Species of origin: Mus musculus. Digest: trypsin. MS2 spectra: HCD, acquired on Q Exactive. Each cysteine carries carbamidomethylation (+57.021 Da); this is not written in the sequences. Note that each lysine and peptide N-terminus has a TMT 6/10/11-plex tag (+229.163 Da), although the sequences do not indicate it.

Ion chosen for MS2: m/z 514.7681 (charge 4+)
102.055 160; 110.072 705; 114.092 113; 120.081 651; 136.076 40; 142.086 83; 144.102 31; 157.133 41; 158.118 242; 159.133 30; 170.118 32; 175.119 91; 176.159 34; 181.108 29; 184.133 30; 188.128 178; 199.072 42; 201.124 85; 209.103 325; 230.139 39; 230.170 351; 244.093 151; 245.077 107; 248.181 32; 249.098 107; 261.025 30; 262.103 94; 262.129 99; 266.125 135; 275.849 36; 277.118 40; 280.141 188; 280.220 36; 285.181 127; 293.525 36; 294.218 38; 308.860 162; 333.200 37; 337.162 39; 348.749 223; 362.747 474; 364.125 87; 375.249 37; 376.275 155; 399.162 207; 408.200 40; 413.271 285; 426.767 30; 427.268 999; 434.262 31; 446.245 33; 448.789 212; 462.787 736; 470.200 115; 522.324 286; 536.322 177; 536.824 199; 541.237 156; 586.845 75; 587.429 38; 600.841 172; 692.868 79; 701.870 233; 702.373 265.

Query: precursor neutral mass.
Neutral mass = 4 × (m/z − 1.00728) = 2055.043 Da.

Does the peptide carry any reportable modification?
No, nothing to report.

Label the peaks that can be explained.
427.27 [b3^2] | 462.79 [b4^2] | 110.07 [imm H] | 120.08 [imm F] | 362.75 [b2^2] | 230.17 [cleaved tag] | 209.10 [int(AH)] | 702.37 [b8^2 M+1] | 701.87 [b8^2] | 399.16 [y3] | 536.82 [b5^2 M+1] | 280.14 [int(AAH)] | 536.32 [b5^2] | 600.84 [b6^2] | 308.86 [b4^3] | 102.06 [imm E] | 541.24 [y5] | 244.09 [y2-18] | 266.13 [int(HQ)] | 285.18 [b3^3] | 470.20 [y4] | 245.08 [y2-17] | 262.10 [y2] | 692.87 [b8-18^2] | 277.12 [int(FE)] | 408.20 [int(AAHQ)] | 337.16 [int(AHQ)] | 294.22 [b1^2] | 587.43 [b1] | 181.11 [int(AH-28)]

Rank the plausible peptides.
KHEAFESDLAAHQD
Confidence: secure, 99%

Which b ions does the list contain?
b1, b2, b3, b4, b5, b6 and b8.